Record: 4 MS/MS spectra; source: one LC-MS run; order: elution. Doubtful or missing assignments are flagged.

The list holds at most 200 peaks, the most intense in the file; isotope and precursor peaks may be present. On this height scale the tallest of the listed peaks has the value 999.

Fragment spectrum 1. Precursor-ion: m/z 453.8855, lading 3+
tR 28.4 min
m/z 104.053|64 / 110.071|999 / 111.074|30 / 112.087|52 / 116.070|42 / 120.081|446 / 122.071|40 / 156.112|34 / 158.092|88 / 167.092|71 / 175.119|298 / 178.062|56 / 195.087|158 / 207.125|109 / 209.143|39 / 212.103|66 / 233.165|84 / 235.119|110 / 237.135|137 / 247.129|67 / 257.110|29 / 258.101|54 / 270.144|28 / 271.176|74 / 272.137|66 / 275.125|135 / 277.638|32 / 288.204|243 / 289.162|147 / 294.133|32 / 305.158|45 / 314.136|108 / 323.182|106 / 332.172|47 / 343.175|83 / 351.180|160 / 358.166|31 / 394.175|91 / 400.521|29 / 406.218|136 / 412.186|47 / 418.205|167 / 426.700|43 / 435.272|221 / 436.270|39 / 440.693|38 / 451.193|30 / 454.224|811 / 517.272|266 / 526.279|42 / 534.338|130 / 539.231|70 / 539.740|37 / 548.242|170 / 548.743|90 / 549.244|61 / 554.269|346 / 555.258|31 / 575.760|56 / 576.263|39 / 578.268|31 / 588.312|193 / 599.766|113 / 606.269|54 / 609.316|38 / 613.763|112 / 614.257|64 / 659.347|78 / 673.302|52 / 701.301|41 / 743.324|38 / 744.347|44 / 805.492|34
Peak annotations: y1 175.119; y2 289.162; y3 418.205; y4 517.272; y5 588.312; y6 659.347; b3 343.175; b5 554.269; b5++ 277.638; b6 701.301; y1-NH3 158.092; y2-NH3 272.137; b4-NH3++ 212.103; M immonium 104.053; R-NH3 immonium 112.087
Candidate: DARPNM[Oxidation]AAVENR
Est. probability: 0.99
PTMs: oxidation on M6 | Calculated monoisotopic mass: 1358.6361 Da | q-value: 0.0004

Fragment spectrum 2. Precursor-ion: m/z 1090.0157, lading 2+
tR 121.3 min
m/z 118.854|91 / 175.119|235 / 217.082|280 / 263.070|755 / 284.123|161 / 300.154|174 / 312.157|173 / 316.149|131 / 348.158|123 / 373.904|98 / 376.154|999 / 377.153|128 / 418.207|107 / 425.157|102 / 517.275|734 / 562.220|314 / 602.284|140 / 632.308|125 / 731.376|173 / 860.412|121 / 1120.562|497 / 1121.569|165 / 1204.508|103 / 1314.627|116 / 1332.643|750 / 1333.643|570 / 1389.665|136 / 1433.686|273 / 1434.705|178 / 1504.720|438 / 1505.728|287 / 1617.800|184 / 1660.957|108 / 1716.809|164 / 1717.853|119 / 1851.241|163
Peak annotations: y1 175.119; y3 418.207; y4 517.275; y5 632.308; y6 731.376; y7 860.412; y9 1120.562; y11 1332.643; y12 1433.686; y13 1504.720; y14 1617.800; b2 263.070; b3 376.154; b5 562.220; y11-H2O 1314.627; b3-CH4SO 312.157; a3 348.158; internal DIA 300.154; internal PDFIE 602.284; b3 iso1 377.153; y9 iso1 1121.569; y11 iso1 1333.643; y13 iso1 1505.728
Candidate: M[Oxidation]DIADIATPDFIEVDVNER
Est. probability: 0.99
PTMs: oxidation on M1 | Calculated monoisotopic mass: 2178.0151 Da | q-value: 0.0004

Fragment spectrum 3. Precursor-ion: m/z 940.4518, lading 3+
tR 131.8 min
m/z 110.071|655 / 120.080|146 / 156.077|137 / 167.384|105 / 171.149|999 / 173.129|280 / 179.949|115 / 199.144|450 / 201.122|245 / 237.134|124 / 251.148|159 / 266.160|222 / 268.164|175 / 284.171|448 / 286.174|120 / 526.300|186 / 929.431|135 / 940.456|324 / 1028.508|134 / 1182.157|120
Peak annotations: y2 284.171; y4 526.300; b2 199.144; b3 286.174; y2-H2O 266.160; b3-H2O 268.164; a2 171.149; parent+++ 940.456; internal SL-CO 173.129; internal SL 201.122; internal HV 237.134; internal LH 251.148; H immonium 110.071; F immonium 120.080
Candidate: VVSLSDIFEHVEGEEFDDFVELHK
Est. probability: 0.60

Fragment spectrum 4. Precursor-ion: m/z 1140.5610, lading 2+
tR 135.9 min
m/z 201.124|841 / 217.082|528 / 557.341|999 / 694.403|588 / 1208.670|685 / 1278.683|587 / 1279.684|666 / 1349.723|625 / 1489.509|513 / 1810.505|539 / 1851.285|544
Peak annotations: y5 557.341; y6 694.403; y11 1278.683; y12 1349.723; a2 201.124; internal DT 217.082; y11 iso1 1279.684
Candidate: DIDTDEELAAVEWVHPTAIR
Est. probability: 0.60

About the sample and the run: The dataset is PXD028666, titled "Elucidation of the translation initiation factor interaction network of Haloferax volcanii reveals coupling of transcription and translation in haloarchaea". The origin of the sample is Haloferax volcanii. Sample details: material: cytoplasmic extract, nickel affinity eluate; extract: His6-tag co-affinity isolation, tryptic digest. Protease used: trypsin. Spectra from LTQ Orbitrap Velos, fragmentation method HCD.